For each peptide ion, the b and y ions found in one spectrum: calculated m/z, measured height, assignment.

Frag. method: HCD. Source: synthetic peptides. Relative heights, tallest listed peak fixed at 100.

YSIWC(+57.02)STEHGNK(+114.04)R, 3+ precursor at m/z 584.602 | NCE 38
<peaks>
(175.119, 32.0%) <y1+>
(251.103, 35.0%) <b2+>
(363.194, 38.0%) <y5++>
(417.257, 7.0%) <y2+>
(478.239, 22.0%) <y7++>
(521.755, 31.0%) <y8++>
(531.300, 18.0%) <y3+>
(588.321, 97.0%) <y4+>
(601.770, 67.0%) <y9++>
(694.810, 53.0%) <y10++>
(725.380, 100.0%) <y5+>
(751.352, 10.0%) <y11++>
(794.868, 7.0%) <y12++>
(854.423, 40.0%) <y6+>
(955.470, 38.0%) <y7+>
(1042.502, 83.0%) <y8+>
(1202.533, 59.0%) <y9+>
(1388.612, 13.0%) <y10+>
</peaks>

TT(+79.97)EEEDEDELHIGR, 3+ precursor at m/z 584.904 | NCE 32
<peaks>
(175.119, 12.0%) <y1+>
(232.140, 52.0%) <y2+>
(241.645, 33.0%) <y4++>
(283.069, 5.0%) <b2+>
(298.187, 23.0%) <y5++>
(345.224, 65.0%) <y3+>
(362.709, 10.0%) <y6++>
(420.222, 18.0%) <y7++>
(482.283, 100.0%) <y4+>
(484.743, 19.0%) <y8++>
(542.257, 35.0%) <y9++>
(595.367, 35.0%) <y5+>
(606.778, 38.0%) <y10++>
(671.299, 36.0%) <y11++>
(724.410, 20.0%) <y6+>
(735.821, 16.0%) <y12++>
(839.437, 25.0%) <y7+>
(968.480, 22.0%) <y8+>
(1083.506, 18.0%) <y9+>
(1212.549, 9.0%) <y10+>
</peaks>

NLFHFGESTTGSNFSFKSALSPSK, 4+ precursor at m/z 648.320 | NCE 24
<peaks>
(228.134, 10.0%) <b2+>
(519.935, 10.0%) <y15+++>
(700.364, 20.0%) <y13++>
(728.875, 100.0%) <y14++>
(779.399, 80.0%) <y15++>
(788.382, 50.0%) <y22+++>
(829.923, 20.0%) <y16++>
(845.394, 10.0%) <b7+>
</peaks>

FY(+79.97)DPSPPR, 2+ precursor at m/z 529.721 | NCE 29
<peaks>
(175.119, 4.0%) <y1+>
(272.172, 3.0%) <y2+>
(277.158, 2.0%) <y5++>
(369.224, 22.0%) <y3+>
(391.105, 32.0%) <b2+>
(456.257, 7.0%) <y4+>
(506.132, 45.0%) <b3+>
(553.309, 100.0%) <y5+>
(668.336, 32.0%) <y6+>
(690.217, 3.0%) <b5+>
(911.366, 19.0%) <y7+>
</peaks>

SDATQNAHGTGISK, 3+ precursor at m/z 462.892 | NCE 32
<peaks>
(147.113, 24.0%) <y1+>
(203.066, 100.0%) <b2+>
(234.145, 58.0%) <y2+>
(274.103, 13.0%) <b3+>
(347.229, 3.0%) <y3+>
(350.193, 13.0%) <y7++>
(375.151, 2.0%) <b4+>
(385.711, 6.0%) <y8++>
(404.250, 10.0%) <y4+>
(442.733, 15.0%) <y9++>
(505.298, 8.0%) <y5+>
(506.762, 18.0%) <y10++>
(557.286, 52.0%) <y11++>
(562.320, 48.0%) <y6+>
(577.265, 1.0%) <b12++>
(592.805, 46.0%) <y12++>
(650.318, 12.0%) <y13++>
(699.378, 42.0%) <y7+>
(770.416, 21.0%) <y8+>
(884.458, 31.0%) <y9+>
(1012.517, 6.0%) <y10+>
</peaks>

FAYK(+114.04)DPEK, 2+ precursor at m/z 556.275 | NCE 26
<peaks>
(147.113, 8.0%) <y1+>
(219.113, 40.0%) <b2+>
(276.155, 3.0%) <y2+>
(373.208, 61.0%) <y3+>
(382.176, 5.0%) <b3+>
(447.222, 45.0%) <y6++>
(482.740, 14.0%) <y7++>
(488.235, 20.0%) <y4+>
(624.314, 8.0%) <b4+>
(730.373, 35.0%) <y5+>
(739.341, 26.0%) <b5+>
(893.436, 100.0%) <y6+>
(964.473, 32.0%) <y7+>
</peaks>

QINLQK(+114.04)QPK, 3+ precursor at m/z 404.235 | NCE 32
<peaks>
(147.113, 16.0%) <y1+>
(242.150, 15.0%) <b2+>
(244.166, 100.0%) <y2+>
(307.685, 2.0%) <y4++>
(356.193, 23.0%) <b3+>
(371.714, 2.0%) <y5++>
(372.224, 16.0%) <y3+>
(420.240, 2.0%) <b6++>
(428.256, 9.0%) <y6++>
(469.277, 8.0%) <b4+>
(485.277, 2.0%) <y7++>
(597.336, 3.0%) <b5+>
(614.362, 27.0%) <y4+>
(742.421, 11.0%) <y5+>
(855.505, 6.0%) <y6+>
(969.548, 1.0%) <y7+>
</peaks>

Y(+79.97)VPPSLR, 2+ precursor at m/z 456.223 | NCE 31
<peaks>
(175.119, 6.0%) <y1+>
(236.648, 8.0%) <y4++>
(285.174, 100.0%) <y5++>
(343.105, 4.0%) <b2+>
(375.235, 4.0%) <y3+>
(472.288, 45.0%) <y4+>
(569.341, 91.0%) <y5+>
</peaks>

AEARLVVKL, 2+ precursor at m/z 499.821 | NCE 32
<peaks>
(132.102, 6.0%) <y1+>
(201.087, 6.0%) <b2+>
(260.197, 32.0%) <y2+>
(320.692, 3.0%) <b6++>
(359.265, 4.0%) <y3+>
(399.782, 9.0%) <y7++>
(428.225, 6.0%) <b4+>
(434.274, 2.0%) <b8++>
(464.303, 2.0%) <y8++>
(541.309, 9.0%) <b5+>
(640.378, 52.0%) <b6+>
(739.446, 100.0%) <b7+>
(798.556, 4.0%) <y7+>
(867.541, 10.0%) <b8+>
</peaks>

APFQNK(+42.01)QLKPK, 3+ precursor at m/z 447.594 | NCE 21
<peaks>
(147.113, 2.2%) <y1+>
(169.097, 15.2%) <b2+>
(244.166, 13.0%) <y2+>
(364.690, 4.3%) <b6++>
(372.261, 4.3%) <y3+>
(392.258, 4.3%) <y6++>
(428.719, 2.2%) <b7++>
(449.279, 10.9%) <y7++>
(485.345, 10.9%) <y4+>
(513.309, 15.2%) <y8++>
(586.843, 100.0%) <y9++>
(597.835, 2.2%) <b10++>
(613.403, 6.5%) <y5+>
(635.369, 52.2%) <y10++>
</peaks>